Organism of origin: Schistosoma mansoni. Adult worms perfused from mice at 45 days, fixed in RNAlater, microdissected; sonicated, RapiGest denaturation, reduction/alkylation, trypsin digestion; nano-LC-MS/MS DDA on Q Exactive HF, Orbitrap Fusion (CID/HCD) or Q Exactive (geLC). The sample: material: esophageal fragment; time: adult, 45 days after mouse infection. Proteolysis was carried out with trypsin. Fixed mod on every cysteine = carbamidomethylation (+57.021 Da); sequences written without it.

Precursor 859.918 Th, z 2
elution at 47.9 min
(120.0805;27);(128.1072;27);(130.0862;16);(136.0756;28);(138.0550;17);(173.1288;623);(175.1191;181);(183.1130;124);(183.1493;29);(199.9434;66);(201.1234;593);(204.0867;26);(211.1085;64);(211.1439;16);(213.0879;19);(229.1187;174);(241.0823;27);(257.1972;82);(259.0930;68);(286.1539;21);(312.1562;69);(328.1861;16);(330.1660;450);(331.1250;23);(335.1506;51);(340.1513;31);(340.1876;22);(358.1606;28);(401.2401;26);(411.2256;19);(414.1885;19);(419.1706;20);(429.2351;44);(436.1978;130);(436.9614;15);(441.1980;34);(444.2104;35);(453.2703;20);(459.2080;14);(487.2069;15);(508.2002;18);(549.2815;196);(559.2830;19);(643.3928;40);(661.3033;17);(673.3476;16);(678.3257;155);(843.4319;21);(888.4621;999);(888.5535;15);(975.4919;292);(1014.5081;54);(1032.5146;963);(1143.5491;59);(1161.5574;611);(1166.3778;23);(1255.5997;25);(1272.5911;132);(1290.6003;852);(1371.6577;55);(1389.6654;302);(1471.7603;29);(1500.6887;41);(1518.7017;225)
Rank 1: TVEVEEGSPIELTCR (99%)
Elemental formula: C71H119N19O28S; Calculated mass: 1717.8193 Da; Explained intensity: 92%; Bonds covered: 12 of 14; From protein: Titin (A0A5K4F423); Protein's organism: Schistosoma mansoni; Order taken from the database: T1-V2, P9-I10
Explained peaks:
(120.0805;27) (?);(128.1072;27) (?);(130.0862;16) (?);(136.0756;28) (?);(138.0550;17) (?);(173.1288;623) (a2);(175.1191;181) (y1);(183.1130;124) (b2-18);(183.1493;29) (internal PI-28);(199.9434;66) (?);(201.1234;593) (b2);(204.0867;26) (?);(211.1085;64) (internal VE-18);(211.1439;16) (internal PI);(213.0879;19) (?);(229.1187;174) (internal VE);(241.0823;27) (internal EE-18);(257.1972;82) (?);(259.0930;68) (internal EE);(286.1539;21) (?);(312.1562;69) (b3-18);(328.1861;16) (internal VEV);(330.1660;450) (b3);(331.1250;23) (?);(335.1506;51) (y2);(340.1513;31) (internal EVE-18);(340.1876;22) (internal PIE);(358.1606;28) (internal EVE);(401.2401;26) (a4);(411.2256;19) (b4-18);(414.1885;19) (?);(419.1706;20) (y3-17);(429.2351;44) (b4);(436.1978;130) (y3);(436.9614;15) (?);(441.1980;34) (?);(444.2104;35) (?);(453.2703;20) (internal PIEL);(459.2080;14) (?);(487.2069;15) (internal EVEE);(508.2002;18) (?);(549.2815;196) (y4);(559.2830;19) (?);(643.3928;40) (?);(661.3033;17) (y5-17);(673.3476;16) (?);(678.3257;155) (y5);(843.4319;21) (?);(888.4621;999) (y7);(888.5535;15) (?);(975.4919;292) (y8);(1014.5081;54) (y9-18);(1032.5146;963) (y9);(1143.5491;59) (y10-18);(1161.5574;611) (y10);(1166.3778;23) (?);(1255.5997;25) (?);(1272.5911;132) (y11-18);(1290.6003;852) (y11);(1371.6577;55) (y12-18);(1389.6654;302) (y12);(1471.7603;29) (?);(1500.6887;41) (y13-18);(1518.7017;225) (y13)